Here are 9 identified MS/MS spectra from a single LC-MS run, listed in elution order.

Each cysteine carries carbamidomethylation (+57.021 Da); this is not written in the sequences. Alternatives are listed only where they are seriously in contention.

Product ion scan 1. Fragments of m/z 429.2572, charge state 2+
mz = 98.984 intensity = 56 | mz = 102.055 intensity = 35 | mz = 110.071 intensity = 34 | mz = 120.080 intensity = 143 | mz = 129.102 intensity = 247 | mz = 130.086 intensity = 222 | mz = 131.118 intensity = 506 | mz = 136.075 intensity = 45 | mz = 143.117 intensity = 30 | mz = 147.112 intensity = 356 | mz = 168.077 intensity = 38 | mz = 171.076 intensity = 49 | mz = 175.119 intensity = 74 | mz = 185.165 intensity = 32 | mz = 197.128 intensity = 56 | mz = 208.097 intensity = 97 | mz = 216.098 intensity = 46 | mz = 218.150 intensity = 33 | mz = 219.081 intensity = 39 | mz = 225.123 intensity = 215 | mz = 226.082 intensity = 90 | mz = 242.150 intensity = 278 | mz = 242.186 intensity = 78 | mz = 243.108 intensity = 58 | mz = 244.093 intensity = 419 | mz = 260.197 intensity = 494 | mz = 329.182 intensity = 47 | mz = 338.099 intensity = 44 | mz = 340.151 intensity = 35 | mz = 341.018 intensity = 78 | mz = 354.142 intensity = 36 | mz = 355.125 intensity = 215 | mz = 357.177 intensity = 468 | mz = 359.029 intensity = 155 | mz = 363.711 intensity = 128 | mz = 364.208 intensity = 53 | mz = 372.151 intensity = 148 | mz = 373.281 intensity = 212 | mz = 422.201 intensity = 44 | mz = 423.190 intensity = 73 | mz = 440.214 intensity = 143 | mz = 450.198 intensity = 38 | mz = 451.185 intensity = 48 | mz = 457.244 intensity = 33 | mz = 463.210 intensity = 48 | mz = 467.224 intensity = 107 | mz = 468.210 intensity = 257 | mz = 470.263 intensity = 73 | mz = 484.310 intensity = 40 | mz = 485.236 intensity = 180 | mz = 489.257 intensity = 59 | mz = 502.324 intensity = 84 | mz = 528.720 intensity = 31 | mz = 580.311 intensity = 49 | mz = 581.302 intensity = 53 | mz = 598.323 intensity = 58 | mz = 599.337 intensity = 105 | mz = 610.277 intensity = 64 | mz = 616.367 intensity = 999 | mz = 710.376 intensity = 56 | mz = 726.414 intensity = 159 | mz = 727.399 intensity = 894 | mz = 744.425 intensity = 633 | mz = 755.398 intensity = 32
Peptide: LQNEILK, 0.99
Formula: C38H68N10O12
Precursor error: -2.3 ppm
Intensity explained: 74%
From protein: Cytoskeleton-associated protein 4 (CKAP4, Q07065)
Position in protein: 207-213
Residues the ladder does not order: none
Ions assigned:
616.367	y5
727.399	y6-17
744.425	y6
260.197	y2
357.177	int(NEI)
244.093	int(NE)
147.112	y1
242.150	b2
468.210	b4-17
129.102	y1-18
130.086	y1-17
225.123	b2-17
373.281	y3
485.236	b4
726.414	y6-18
372.151	int(QNE)
363.711	y6-18^2+
467.224	b4-18
599.337	y5-17
226.082	int(NE-18)
502.324	y4
242.186	y2-18
470.263	int(NEIL)
598.323	b5
243.108	int(QN)
580.311	b5-18
216.098	int(NE-28)
484.310	y4-18
354.142	int(QNE-18)
102.055	E immonium
457.244	a4

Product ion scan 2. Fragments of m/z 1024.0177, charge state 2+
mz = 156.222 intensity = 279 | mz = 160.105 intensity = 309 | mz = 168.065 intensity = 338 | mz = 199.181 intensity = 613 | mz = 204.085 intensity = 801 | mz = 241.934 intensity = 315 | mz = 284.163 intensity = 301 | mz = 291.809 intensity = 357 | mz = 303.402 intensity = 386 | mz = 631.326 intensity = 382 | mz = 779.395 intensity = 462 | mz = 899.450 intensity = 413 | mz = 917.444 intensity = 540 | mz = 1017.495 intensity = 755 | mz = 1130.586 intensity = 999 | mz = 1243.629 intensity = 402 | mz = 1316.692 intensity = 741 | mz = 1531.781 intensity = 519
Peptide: LIDSSGSASVLTHSSSGNSLK, 0.90
Formula: C84H143N25O34
Precursor error: -1.0 ppm
Intensity explained: 51%
From protein: Oxysterol-binding protein-related protein 9 (OSBPL9, Q96SU4)
Position in protein: 311-331
Residues the ladder does not order: L1-S5, G6-A8, S9-V10, T12-H13, S14-K21
Ions assigned:
1130.586	y11
1017.495	y10
1316.692	y13
199.181	a2
1531.781	y16
779.395	y8
899.450	b10-18

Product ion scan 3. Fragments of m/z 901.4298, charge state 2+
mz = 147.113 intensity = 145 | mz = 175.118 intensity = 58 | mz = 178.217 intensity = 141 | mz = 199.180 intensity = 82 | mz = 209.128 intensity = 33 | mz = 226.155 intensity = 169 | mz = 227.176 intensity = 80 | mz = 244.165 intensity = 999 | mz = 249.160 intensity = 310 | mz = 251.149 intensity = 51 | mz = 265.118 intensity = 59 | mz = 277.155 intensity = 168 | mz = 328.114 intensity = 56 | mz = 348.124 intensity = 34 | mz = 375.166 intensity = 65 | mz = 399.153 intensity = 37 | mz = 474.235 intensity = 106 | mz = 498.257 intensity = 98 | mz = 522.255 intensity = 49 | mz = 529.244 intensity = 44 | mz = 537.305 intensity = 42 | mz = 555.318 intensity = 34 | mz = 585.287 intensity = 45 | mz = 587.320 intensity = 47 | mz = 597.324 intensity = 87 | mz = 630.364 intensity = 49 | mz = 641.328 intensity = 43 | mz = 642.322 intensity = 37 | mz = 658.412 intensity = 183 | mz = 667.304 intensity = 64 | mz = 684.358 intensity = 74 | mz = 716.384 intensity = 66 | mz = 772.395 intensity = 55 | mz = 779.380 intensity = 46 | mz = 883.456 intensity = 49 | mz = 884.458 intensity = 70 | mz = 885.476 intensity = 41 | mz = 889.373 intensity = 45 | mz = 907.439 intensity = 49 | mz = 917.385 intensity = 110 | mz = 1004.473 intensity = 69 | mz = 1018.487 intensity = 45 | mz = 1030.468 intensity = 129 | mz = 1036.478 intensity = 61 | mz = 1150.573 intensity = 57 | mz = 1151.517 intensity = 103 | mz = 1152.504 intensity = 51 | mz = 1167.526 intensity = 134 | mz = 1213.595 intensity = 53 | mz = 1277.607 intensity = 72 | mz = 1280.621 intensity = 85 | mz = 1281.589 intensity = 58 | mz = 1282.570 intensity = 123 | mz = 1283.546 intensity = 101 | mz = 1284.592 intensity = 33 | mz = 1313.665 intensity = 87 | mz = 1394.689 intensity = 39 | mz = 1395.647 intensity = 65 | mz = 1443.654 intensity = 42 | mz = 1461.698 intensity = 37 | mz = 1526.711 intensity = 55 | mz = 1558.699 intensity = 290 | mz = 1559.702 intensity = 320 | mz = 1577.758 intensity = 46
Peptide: YLMDEGAHLHIYDPK, 0.99
Formula: C82H120N20O24S
Precursor error: -3.0 ppm
Intensity explained: 51%
From protein: UDP-glucose 6-dehydrogenase (UGDH, O60701)
Position in protein: 356-370
Residues the ladder does not order: Y1-L2, D4-H8
Ions assigned:
244.165	y2
1559.702	b13 isotope
249.160	a2
1558.699	b13
226.155	y2-18
277.155	b2
147.113	y1
1167.526	b10
1030.468	b9
917.385	b8
1280.621	b11
772.395	y6
251.149	int(HL)
522.255	y4
529.244	int(HIYD)
1443.654	b12
885.476	y7
1394.689	y12

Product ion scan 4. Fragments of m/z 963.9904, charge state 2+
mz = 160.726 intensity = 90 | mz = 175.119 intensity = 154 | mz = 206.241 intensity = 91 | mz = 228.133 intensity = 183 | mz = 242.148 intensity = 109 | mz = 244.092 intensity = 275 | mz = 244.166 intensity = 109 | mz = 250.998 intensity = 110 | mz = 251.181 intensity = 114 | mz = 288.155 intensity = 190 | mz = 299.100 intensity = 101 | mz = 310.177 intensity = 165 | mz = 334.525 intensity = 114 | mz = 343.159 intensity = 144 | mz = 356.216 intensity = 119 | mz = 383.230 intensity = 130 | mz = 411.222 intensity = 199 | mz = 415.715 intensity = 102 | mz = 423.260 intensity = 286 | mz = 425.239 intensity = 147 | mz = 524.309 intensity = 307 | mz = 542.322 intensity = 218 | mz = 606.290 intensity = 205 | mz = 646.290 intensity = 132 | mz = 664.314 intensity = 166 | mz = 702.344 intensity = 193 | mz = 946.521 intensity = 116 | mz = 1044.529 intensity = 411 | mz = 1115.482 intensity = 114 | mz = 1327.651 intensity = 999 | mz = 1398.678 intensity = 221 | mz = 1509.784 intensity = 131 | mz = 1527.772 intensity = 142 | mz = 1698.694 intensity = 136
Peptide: SVTIQAPGEPLLDNESTR, 0.90
Formula: C81H135N23O31
Precursor error: -1.7 ppm
Intensity explained: 38%
From protein: Vang-like protein 2 (VANGL2, Q9ULK5)
Position in protein: 43-60
Residues the ladder does not order: S1-T3, I4-Q5, P7-E9, P10-D13, N14-T17
Ions assigned:
1327.651	y12
1044.529	y9
1398.678	y13
606.290	y5
288.155	b3
175.119	y1
343.159	int(LDN)
383.230	b4-18

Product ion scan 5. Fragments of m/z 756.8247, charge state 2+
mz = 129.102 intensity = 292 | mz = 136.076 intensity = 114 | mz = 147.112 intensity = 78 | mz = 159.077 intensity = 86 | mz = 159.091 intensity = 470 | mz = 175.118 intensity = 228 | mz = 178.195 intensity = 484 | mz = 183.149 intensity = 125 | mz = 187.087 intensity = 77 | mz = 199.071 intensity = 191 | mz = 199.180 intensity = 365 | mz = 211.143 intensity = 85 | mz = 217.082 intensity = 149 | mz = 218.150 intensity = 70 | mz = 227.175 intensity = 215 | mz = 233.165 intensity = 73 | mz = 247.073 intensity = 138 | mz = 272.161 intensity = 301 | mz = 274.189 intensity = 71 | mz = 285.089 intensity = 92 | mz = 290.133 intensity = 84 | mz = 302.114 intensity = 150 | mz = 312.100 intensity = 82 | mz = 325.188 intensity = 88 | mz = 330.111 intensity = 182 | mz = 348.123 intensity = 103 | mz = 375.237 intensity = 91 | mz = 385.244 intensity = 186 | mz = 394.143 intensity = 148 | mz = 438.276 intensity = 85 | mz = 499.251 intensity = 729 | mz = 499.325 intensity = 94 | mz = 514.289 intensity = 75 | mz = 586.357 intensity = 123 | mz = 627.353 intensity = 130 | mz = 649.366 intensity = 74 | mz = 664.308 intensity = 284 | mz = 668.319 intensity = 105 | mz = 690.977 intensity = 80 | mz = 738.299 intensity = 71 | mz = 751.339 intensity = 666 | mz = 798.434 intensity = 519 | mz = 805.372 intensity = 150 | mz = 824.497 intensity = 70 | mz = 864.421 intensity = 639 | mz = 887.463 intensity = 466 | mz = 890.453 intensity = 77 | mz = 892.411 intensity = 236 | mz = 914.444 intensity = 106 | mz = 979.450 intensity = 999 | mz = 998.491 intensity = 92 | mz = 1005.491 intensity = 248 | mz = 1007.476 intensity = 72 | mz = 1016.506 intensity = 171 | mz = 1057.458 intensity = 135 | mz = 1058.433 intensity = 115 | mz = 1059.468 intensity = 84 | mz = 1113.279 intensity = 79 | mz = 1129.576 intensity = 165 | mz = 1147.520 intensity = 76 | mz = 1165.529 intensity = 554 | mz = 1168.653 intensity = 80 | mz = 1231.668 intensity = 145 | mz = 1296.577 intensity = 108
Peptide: ESMWDLSCETVR, 0.99
Formula: C62H97N17O23S2
Precursor error: -2.4 ppm
Intensity explained: 38%
From protein: Afadin- and alpha-actinin-binding protein (SSX2IP, Q9Y2D8)
Position in protein: 324-335
Residues the ladder does not order: E1-S2, C8-E9
Ions assigned:
979.450	y8
751.339	y6
864.421	y7
1165.529	y9
159.091	W immonium
664.308	y5
175.118	y1
199.071	b2-18
330.111	b3-18
217.082	b2
1296.577	y10
348.123	b3
375.237	y3
1147.520	y9-18
274.189	y2

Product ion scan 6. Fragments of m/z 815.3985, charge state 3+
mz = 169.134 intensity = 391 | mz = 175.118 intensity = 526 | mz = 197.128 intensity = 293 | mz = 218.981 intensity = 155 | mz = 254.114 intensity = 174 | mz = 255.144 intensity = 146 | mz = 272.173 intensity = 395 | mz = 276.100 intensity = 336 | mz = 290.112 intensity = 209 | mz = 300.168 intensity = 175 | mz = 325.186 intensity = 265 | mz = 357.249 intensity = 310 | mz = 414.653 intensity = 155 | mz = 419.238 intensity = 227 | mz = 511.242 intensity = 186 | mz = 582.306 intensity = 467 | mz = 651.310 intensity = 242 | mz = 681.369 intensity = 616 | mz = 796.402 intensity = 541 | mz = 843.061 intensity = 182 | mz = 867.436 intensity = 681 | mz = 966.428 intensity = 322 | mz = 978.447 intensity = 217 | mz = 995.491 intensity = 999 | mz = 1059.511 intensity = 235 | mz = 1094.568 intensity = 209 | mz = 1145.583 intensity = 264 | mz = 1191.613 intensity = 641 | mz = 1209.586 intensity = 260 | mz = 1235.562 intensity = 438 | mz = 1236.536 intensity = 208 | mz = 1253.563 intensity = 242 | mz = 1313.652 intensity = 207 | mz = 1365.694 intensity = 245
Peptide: LDDGHLNNSLSSPVQADVYFPR, 0.99
Formula: C107H162N30O36
Precursor error: -1.3 ppm
Intensity explained: 73%
From protein: Galectin-related protein (LGALSL, Q3ZCW2)
Position in protein: 14-35
Residues the ladder does not order: L1-L6, N7-S9
Ions assigned:
995.491	y8
867.436	y7
1191.613	y10
681.369	y5
796.402	y6
175.118	y1
582.306	y4
1235.562	b12-18
272.173	y2
169.134	int(PV-28)
966.428	b9
197.128	int(PV)
325.186	int(PVQ)
1365.694	y12
651.310	b6
1253.563	b12
419.238	y3
1094.568	y9
1236.536	b12-17
255.144	y2-17

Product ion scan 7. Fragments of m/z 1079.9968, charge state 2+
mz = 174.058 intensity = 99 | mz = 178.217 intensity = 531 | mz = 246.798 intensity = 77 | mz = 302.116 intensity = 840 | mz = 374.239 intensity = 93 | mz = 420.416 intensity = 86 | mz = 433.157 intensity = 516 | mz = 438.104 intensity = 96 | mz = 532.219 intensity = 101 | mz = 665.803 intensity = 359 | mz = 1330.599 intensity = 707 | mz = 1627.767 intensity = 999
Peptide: [Acetyl]-MQMVPSLPPASECAGEEKR, 0.90
Formula: C89H147N25O31S3
Precursor error: -3.1 ppm
Intensity explained: 80%
From protein: Phospholipid-transporting ATPase IG (ATP11C, Q8NB49)
Position in protein: 1-19
Residues the ladder does not order: P5-L7, P8-R19
Ions assigned:
1627.767	y15
302.116	b2
1330.599	y12
433.157	b3
665.803	y12^2+
532.219	b4
174.058	b1

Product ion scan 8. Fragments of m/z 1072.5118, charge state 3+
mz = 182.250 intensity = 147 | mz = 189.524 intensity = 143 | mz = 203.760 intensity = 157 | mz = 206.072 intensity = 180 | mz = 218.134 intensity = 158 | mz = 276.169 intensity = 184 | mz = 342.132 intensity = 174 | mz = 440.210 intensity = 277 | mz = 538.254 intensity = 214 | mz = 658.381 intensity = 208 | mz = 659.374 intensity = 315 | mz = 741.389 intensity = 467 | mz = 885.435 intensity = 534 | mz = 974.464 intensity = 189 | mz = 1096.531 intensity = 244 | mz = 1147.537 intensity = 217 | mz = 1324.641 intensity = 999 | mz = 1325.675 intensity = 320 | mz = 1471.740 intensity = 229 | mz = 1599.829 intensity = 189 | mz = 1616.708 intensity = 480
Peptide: RILNEDGSPNLDFKPEDQPHFDIKDEF, 0.90
Formula: C143H211N37O48
Precursor error: -2.2 ppm
Intensity explained: 67%
From protein: Neudesin (NENF, Q9UMX5)
Position in protein: 146-172
Residues the ladder does not order: R1-D6, G7-S8, P9-N10, L11-D12, P15-Q18, P19-I23, K24-F27
Ions assigned:
1324.641	b12
885.435	b8
1616.708	y13
741.389	b6
440.210	int(PNLD)
1096.531	b10
1471.740	b13
1147.537	y9
538.254	y4
1599.829	b14
276.169	int(FK)

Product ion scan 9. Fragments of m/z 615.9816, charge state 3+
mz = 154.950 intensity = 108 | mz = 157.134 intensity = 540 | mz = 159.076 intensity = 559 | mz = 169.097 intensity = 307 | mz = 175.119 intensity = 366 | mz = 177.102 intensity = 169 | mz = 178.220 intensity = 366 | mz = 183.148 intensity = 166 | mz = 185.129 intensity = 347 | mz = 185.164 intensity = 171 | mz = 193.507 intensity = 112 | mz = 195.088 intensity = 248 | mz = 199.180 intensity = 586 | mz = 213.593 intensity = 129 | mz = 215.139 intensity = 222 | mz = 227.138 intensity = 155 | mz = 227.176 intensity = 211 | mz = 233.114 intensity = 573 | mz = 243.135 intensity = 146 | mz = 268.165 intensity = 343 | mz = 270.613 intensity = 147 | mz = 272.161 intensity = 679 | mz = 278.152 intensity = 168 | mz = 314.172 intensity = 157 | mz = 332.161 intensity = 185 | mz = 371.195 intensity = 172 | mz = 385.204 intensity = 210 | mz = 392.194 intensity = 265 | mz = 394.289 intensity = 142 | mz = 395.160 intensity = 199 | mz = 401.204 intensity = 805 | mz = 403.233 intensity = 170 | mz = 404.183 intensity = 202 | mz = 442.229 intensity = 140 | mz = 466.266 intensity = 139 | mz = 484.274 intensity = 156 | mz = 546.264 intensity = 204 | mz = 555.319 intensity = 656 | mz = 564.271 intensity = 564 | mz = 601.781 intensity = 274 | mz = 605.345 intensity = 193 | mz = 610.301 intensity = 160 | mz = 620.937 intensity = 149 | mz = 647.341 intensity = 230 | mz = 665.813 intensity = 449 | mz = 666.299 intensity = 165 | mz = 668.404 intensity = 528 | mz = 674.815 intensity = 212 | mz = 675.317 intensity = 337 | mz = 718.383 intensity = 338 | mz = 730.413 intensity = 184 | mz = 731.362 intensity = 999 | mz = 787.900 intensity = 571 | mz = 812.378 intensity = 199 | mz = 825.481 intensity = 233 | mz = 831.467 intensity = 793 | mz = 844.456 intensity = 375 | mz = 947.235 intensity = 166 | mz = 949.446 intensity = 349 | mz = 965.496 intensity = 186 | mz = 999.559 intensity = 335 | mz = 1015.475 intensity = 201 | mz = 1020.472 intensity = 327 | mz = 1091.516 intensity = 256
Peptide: SALLLEQAAHCFINMK, 0.99
Formula: C81H132N22O23S2
Precursor error: -2.6 ppm
Intensity explained: 33%
From protein: Trafficking protein particle complex subunit 8 (TRAPPC8, Q9Y2L5)
Position in protein: 538-553
Residues the ladder does not order: S1-A2, C11-I13, M15-K16
Ions assigned:
731.362	y12^2+
272.161	b3
787.900	y13^2+
159.076	b2
665.813	y11-18^2+
949.446	y7
675.317	y11^2+ isotope
1020.472	y8
601.781	y10-17^2+
392.194	y3
1091.516	y9
674.815	y11^2+
546.264	y9^2+
812.378	y6
371.195	int(LEQ)
278.152	y2
666.299	y11-17^2+
610.301	y10^2+
442.229	int(LEQA)

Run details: Taxon: Homo sapiens. Sample details: material: retinal pigment epithelium, organelle-enriched fraction; clinical group: no AMD (Minnesota Grading System stage 1). Proteins were proteolysed with trypsin. The instrument used was Orbitrap Fusion Lumos.